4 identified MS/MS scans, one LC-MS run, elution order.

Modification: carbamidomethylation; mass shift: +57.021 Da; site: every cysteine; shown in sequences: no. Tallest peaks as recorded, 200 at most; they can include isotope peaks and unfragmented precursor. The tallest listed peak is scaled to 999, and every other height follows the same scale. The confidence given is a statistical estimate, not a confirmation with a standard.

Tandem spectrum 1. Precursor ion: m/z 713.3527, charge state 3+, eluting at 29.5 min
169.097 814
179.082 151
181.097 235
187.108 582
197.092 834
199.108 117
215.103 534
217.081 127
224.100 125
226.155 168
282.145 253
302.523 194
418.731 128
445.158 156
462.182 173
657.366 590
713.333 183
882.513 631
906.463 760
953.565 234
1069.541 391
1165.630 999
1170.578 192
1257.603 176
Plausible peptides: {"[Acetyl]-ATDDQTPTTPDAPKPALGGSR": 0.90}
Mods: acetylation on the N-terminus
Elemental formula: C89H144N26O35
Mass error: +3.5 ppm
Residues whose order the peaks leave open: A1-T2, Q5-T9, P10-D11, P13-K14, P15-R21
Ions assigned: 657.366 = y7+, 882.513 = y9+, 953.565 = y10+, 1165.630 = y12+, 215.103 = b2+, 445.158 = b4+, 197.092 = b2-H2O+, 187.108 = a2+, 169.097 = AP internal, 181.097 = TP-H2O internal, 199.108 = TP internal, 217.081 = TD internal, 226.155 = PK internal

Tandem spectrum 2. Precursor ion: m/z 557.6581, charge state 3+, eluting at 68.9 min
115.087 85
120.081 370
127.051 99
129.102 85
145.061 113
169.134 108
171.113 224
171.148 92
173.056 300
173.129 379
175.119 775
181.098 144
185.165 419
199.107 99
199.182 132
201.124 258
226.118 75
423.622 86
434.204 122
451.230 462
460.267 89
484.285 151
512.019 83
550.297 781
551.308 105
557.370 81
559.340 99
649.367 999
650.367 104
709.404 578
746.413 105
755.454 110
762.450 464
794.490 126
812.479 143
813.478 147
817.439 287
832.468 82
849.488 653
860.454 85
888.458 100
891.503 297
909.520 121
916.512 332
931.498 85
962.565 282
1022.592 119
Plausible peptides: {"LVRDPQLSIVVFER": 0.99}
Mods: none
Elemental formula: C76H127N21O21
Mass error: +0.6 ppm
Residues whose order the peaks leave open: L1-D4, P5-Q6, F12-E13
Ions assigned: 175.119 = y1+, 451.230 = y3+, 226.118 = y3++, 550.297 = y4+, 649.367 = y5+, 762.450 = y6+, 849.488 = y7+, 962.565 = y8+, 484.285 = b4+, 709.404 = b6+, 909.520 = b8+, 1022.592 = b9+, 434.204 = y3-NH3+, 891.503 = b8-H2O+, 185.165 = a2+, 173.129 = LS-CO internal, 201.124 = LS internal, 120.081 = F immonium, 650.367 = y5+ M+1

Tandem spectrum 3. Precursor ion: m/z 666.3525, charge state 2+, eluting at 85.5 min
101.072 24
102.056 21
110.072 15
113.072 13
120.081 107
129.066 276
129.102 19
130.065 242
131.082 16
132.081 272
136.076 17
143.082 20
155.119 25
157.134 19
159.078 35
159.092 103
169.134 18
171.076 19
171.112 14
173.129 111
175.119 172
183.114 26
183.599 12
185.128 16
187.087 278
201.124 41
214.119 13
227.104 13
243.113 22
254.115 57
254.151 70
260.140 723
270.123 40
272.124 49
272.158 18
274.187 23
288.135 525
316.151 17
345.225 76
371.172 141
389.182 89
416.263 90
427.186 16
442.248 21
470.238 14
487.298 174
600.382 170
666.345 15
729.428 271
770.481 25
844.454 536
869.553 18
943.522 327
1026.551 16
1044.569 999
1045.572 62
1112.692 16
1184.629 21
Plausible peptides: {"TWTVDELAAAVR": 0.99}
Mods: none
Elemental formula: C59H94N16O19
Mass error: +1.7 ppm
Residues whose order the peaks leave open: T1-W2
Ions assigned: 175.119 = y1+, 274.187 = y2+, 345.225 = y3+, 416.263 = y4+, 487.298 = y5+, 600.382 = y6+, 729.428 = y7+, 844.454 = y8+, 943.522 = y9+, 1044.569 = y10+, 288.135 = b2+, 389.182 = b3+, 1026.551 = y10-H2O+, 270.123 = b2-H2O+, 371.172 = b3-H2O+, 470.238 = b4-H2O+, 260.140 = a2+, 143.082 = AA internal, 157.134 = LA-CO internal, 171.112 = AV internal, 173.129 = TV-CO internal, 183.114 = TV-H2O internal, 185.128 = LA internal, 201.124 = TV internal, 214.119 = AAA internal, 316.151 = TVD internal, 102.056 = E immonium, 159.092 = W immonium, 1045.572 = y10+ M+1

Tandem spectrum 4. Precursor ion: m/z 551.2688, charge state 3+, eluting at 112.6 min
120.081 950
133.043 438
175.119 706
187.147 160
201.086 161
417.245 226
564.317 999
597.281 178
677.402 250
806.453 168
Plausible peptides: {"ETLAEAACELFLER": 0.90}
Mods: only the fixed ones
Elemental formula: C71H114N18O25S
Mass error: -4.7 ppm
Residues whose order the peaks leave open: E1-C8, L12-E13
Ions assigned: 175.119 = y1+, 417.245 = y3+, 564.317 = y4+, 677.402 = y5+, 806.453 = y6+, 597.281 = b6-H2O+, 201.086 = AE internal, 120.081 = F immonium, 133.043 = C(cam) immonium

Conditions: Species sampled: Microbacterium sp. Experimental condition: strain: HG3. The peptides come from proteins digested with trypsin. Note that the instrument was Q Exactive HF.